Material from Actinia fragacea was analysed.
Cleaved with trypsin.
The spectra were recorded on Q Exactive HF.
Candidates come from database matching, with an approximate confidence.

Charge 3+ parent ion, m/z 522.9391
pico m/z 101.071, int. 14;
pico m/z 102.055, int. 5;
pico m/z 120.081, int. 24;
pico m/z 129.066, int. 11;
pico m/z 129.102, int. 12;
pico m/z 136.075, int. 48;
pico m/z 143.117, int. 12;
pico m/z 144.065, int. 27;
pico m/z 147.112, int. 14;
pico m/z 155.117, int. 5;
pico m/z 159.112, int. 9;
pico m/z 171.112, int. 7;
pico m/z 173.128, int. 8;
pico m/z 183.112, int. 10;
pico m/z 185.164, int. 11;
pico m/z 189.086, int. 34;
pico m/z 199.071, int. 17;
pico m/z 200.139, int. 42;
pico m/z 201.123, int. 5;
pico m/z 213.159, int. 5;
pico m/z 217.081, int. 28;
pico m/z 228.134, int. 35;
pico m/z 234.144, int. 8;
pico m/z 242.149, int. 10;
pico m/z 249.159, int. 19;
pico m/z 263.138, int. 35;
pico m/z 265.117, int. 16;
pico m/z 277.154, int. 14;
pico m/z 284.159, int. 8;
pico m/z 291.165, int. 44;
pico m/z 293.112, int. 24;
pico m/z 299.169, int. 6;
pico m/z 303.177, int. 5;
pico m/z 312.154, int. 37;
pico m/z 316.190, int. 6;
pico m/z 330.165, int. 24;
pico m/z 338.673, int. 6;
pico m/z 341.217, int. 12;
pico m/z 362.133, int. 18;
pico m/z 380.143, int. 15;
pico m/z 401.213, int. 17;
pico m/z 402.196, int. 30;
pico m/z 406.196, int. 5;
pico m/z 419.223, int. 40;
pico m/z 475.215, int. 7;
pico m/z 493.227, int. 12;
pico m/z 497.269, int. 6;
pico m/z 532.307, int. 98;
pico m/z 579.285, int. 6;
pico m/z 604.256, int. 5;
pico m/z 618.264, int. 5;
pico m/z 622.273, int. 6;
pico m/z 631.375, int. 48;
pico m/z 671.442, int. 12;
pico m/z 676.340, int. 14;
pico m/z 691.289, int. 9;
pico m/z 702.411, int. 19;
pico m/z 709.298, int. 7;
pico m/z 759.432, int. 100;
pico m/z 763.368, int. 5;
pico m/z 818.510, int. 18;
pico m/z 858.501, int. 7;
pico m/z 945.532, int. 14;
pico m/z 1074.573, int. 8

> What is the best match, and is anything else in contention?
DTLYESVGAVLQGSK (confidence 99%)

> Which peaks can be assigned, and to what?
imm Q (101.071), imm E (102.055), int(GA) (129.066), y1-H2O (129.102), imm Y (136.075), int(AV-CO) (143.117), y1 (147.112), int(AV) (171.112), int(VL-CO) (185.164), a2 (189.086), b2-H2O (199.071), int(VL) (213.159), b2 (217.081), int(VGA) (228.134), y2 (234.144), int(LQ) (242.149), int(LY-CO) (249.159), int(YE-CO) (265.117), int(LY) (277.154), y3 (291.165), int(YE) (293.112), int(LQG) (299.169), b3-H2O (312.154), y6(2+) (316.190), b3 (330.165), int(VLQ) (341.217), int(YES-H2O) (362.133), int(YES) (380.143), y4-H2O (401.213), y4-NH3 (402.196), int(LYE) (406.196), y4 (419.223), b4-H2O (475.215), b4 (493.227), y5 (532.307), b5-H2O (604.256), b5 (622.273), y6 (631.375), b6-H2O (691.289), y7 (702.411), b6 (709.298), y8 (759.432), y9 (858.501), y10 (945.532), y11 (1074.573)

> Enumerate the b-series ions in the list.
b2, b3, b4, b5 and b6.